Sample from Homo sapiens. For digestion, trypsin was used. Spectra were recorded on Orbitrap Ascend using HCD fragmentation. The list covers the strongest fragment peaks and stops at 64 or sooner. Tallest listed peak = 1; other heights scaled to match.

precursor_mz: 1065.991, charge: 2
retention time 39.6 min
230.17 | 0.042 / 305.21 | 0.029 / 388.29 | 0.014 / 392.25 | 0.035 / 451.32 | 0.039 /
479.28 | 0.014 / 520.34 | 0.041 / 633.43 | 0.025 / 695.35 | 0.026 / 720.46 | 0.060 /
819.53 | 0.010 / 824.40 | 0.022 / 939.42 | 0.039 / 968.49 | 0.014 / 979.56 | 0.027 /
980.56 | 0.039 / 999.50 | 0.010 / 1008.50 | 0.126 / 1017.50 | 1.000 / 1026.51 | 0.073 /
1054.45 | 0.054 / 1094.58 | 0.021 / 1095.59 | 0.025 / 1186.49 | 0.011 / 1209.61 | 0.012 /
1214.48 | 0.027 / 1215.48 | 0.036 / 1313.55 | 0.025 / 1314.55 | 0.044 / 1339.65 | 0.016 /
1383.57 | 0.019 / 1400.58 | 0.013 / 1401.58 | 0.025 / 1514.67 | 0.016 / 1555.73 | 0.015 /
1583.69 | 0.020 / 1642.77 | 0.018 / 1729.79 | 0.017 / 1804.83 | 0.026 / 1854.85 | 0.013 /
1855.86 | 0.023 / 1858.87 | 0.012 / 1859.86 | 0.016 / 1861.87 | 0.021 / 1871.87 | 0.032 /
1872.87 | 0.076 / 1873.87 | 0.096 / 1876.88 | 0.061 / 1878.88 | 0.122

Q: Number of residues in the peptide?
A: Number of residues: 13.

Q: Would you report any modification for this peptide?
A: Yes, as follows: a TMTpro tag on the N-terminus, carbamidomethylation on C8, phosphorylation on S12 and a TMTpro tag on K13.

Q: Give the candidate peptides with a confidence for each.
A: (tmtpro)-SSSEEDDC(cam)VSLS(ph)K(tmtpro)
Conf.: high, 99%

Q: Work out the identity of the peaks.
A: 305.21 = tag ion; 392.25 = b1; 451.32 = y1; 479.28 = b2; 520.34 = y2-H3PO4; 633.43 = y3-H3PO4; 695.35 = b4; 720.46 = y4-H3PO4; 819.53 = y5-H3PO4; 824.40 = b5; 939.42 = b6; 979.56 = y6-H3PO4; 1054.45 = b7; 1094.58 = y7-H3PO4; 1095.59 = y7-H3PO4 isotope; 1186.49 = a8; 1209.61 = y8-H3PO4; 1214.48 = b8; 1215.48 = b8 isotope; 1313.55 = b9; 1400.58 = b10

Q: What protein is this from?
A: Mitochondrial fission regulator 1-like (MTFR1L, Q9H019), residues 223 to 235.